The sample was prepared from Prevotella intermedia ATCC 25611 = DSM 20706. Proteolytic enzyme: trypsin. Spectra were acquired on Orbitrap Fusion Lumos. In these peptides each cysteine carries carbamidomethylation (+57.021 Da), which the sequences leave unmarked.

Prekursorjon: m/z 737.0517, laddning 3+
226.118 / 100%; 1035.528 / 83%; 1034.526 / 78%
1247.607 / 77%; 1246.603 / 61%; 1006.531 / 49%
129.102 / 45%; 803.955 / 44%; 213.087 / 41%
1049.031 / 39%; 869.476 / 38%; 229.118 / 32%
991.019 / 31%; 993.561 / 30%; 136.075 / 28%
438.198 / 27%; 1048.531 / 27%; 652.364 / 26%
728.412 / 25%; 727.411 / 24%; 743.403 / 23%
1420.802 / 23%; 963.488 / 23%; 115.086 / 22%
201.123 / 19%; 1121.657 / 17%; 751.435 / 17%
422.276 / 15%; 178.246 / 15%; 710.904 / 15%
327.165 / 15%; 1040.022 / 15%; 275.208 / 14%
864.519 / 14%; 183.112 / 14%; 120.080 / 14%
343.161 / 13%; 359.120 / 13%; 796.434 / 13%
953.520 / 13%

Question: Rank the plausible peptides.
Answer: LDNEMSVADLKELVTEFKK
How sure: very high, 99%

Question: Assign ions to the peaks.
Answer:
275.208	y2
422.276	y3
652.364	y5
751.435	y6
864.519	y7
993.561	y8
1121.657	y9
1420.802	y12
710.904	y12^2+
803.955	y14^2+
869.476	y15^2+
991.019	y17^2+
1048.531	y18^2+
229.118	b2
343.161	b3
129.102	y1-18
1040.022	y18-17^2+
201.123	a2
359.120	DNE internal
120.080	imm(F)
1049.031	y18^2+ 13C

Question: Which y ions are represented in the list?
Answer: y2, y3, y5, y6, y7, y8, y9, y12, y14, y15, y17 and y18.

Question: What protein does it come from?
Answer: Pyruvate, phosphate dikinase (CLI71_02495, A0A2A6EHQ0), residues 179 to 197 (shared; other genes: 2).

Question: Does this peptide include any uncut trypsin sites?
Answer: Missed cleavages: 2; C-terminal to K11 and K18.